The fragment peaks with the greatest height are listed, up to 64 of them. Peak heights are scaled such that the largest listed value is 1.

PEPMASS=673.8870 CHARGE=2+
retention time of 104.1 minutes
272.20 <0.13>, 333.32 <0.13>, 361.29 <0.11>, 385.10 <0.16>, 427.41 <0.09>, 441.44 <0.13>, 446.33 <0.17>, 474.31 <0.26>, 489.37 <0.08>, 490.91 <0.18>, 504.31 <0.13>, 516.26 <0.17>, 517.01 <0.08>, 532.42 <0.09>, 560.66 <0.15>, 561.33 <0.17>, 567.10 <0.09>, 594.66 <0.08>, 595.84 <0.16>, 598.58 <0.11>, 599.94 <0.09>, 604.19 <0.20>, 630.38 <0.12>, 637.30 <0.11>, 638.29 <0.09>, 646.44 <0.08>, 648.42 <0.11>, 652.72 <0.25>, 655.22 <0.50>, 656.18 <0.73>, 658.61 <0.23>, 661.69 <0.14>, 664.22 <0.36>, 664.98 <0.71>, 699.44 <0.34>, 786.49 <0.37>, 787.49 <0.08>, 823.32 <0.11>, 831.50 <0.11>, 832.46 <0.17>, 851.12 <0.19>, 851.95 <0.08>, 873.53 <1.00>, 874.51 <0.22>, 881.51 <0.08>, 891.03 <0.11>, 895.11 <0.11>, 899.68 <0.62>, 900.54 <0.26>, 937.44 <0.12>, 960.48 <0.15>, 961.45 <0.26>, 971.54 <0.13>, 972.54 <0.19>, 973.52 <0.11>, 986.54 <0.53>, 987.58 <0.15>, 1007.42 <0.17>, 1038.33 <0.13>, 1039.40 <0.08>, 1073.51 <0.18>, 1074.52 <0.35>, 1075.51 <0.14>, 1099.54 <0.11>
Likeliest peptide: GVGFISSPLLQTK
Confidence: 0.99
Calculated mass: 1345.7606 Da
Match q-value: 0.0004
Neutral mass: 1345.759 Da
Stretches of unproven order: G1-V2, G3-F4, P8-L9, T12-K13
Fragment ions: 873.53 [y8]; 664.98 [precursor-H2O^2]; 986.54 [y9]; 786.49 [y7]; 699.44 [y6]; 474.31 [b5]; 874.51 [y8 iso1]; 446.33 [a5]; 561.33 [b6]; 595.84 [y11^2]; 987.58 [y9 iso1]; 971.54 [b10]; 630.38 [b7-H2O]; 1099.54 [b11]; 361.29 [b4]; 648.42 [b7]; 489.37 [y4]; 787.49 [y7 iso1]

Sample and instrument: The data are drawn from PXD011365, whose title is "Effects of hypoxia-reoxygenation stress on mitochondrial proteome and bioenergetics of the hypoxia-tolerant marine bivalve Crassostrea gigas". The sample under study is from Magallana gigas. The peptides result from digestion with trypsin. Ion dissociation was performed by CID. Low-resolution MS/MS; allow 0.5 m/z on fragment masses.